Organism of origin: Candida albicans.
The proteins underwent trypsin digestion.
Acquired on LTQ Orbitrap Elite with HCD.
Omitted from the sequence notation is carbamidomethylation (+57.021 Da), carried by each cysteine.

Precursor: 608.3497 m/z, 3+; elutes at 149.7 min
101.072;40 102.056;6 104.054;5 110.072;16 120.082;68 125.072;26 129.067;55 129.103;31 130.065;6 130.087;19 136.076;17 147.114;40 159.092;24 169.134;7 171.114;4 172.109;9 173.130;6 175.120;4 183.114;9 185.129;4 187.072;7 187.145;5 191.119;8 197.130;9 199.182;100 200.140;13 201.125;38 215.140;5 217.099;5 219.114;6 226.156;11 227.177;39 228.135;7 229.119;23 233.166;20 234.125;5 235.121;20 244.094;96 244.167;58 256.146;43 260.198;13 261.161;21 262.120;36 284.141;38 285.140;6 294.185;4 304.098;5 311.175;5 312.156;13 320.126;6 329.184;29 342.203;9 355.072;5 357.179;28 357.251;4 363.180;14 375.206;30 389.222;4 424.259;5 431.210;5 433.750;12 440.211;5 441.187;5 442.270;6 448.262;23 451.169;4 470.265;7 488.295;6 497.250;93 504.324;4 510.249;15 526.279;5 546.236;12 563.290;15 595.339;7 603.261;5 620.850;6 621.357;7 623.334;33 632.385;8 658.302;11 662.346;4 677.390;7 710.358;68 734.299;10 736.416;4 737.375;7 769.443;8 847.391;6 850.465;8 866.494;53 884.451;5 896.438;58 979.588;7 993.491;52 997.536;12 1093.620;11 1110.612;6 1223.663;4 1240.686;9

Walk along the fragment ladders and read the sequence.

For precursor m/z 608.3497 and charge 3+: neutral mass 1822.027 Da.

y ions in order from the C-terminus, measured from water plus a proton (19.018):
y1 147.114: +128.096 = K
y2 244.167: +97.053 = P
y3 357.251: +113.084 = L/I
y4 504.324: +147.073 = F
y5 632.385: +128.061 = Q
y6 769.443: +137.058 = H
y7 866.494: +97.051 = P
y8 979.588: +113.094 = L/I
y9 1093.620: +114.032 = N
y10 1240.686: +147.066 = F
From the last y ion up to MH+: 582.35 = a stretch that the mass alone does not identify

The b ladder begins at 1.007 (a proton) and is read from the N-terminus:
b 129.067: +128.060 = a gap that fits Q, or A + G (order open)
b 244.094: +115.027 = D
b 357.179: +113.085 = L/I
b 470.265: +113.086 = L/I

Joining the ladders at b 470.265 and y 1240.686: 113.09 = L/I

These steps get as far as (128.060 Da)DLLLFNLPHQFLPK, leaving the gaps open. L stands for leucine or isoleucine, which have the same mass.

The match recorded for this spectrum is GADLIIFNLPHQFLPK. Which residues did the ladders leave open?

- GA: calculated 128.059, observed 128.060
Its calculated mass is 1822.014 Da, and the precursor gives 1822.027.

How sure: confident
Interpreted peaks: 244.094 b3, 120.082 imm F, 244.167 y2, 129.067 b2, 866.494 y7, 101.072 a2, 147.114 y1, 623.334 int PHQFL, 129.103 y1-H2O, 375.206 int IFN, 329.184 a4, 357.179 b4, 130.087 y1-NH3, 110.072 imm H, 510.249 int PHQF, 363.180 int PHQ, 433.750 y7++, 226.156 y2-H2O, 1093.620 y9, 1240.686 y10, 342.203 int DLI, 769.443 y6, 632.385 y5, 979.588 y8, 677.390 y11++, 470.265 b5, 621.357 y10++ 13C, 442.270 a5, 620.850 y10++, 526.279 int HQFL, 504.324 y4, 357.251 y3, 1223.663 y10-NH3, 389.222 int QFL